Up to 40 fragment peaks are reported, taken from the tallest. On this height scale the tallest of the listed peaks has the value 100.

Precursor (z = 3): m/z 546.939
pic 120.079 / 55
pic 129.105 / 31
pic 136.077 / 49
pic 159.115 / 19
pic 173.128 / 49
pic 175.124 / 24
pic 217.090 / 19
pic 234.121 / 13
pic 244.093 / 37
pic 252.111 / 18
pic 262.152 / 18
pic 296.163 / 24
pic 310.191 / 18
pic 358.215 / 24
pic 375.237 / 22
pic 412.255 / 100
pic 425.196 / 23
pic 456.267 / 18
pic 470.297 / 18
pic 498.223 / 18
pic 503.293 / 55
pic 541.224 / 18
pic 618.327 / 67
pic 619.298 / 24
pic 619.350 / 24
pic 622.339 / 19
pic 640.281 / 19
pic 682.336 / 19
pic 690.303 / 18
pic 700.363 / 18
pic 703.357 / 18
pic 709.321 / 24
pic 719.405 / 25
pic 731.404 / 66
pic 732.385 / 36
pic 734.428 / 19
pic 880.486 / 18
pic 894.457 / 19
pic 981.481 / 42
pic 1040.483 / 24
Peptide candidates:
1. TVEGEAASYLDQISR	0.99
Modifications: none; Intensity explained: 38%; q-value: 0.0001; Residues the ladder does not order: T1-A7, S14-R15
Ions assigned: [(136.077, "immonium Y"), (173.128, "a2"), (262.152, "y2"), (358.215, "y3-17"), (375.237, "y3"), (498.223, "b5-18"), (503.293, "y4"), (618.327, "y5"), (640.281, "b7-18"), (731.404, "y6"), (894.457, "y7"), (981.481, "y8")]

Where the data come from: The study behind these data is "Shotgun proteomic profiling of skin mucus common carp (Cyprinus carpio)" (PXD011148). Derived from Cyprinus carpio. Conditions of this sample: material: skin mucus; treatment: Ichthyophthirius multifiliis exposure by cohabitation; time: 1 day post-exposure; group: exposed 1 day. The proteins had been digested by trypsin. Instrument = TripleTOF 5600.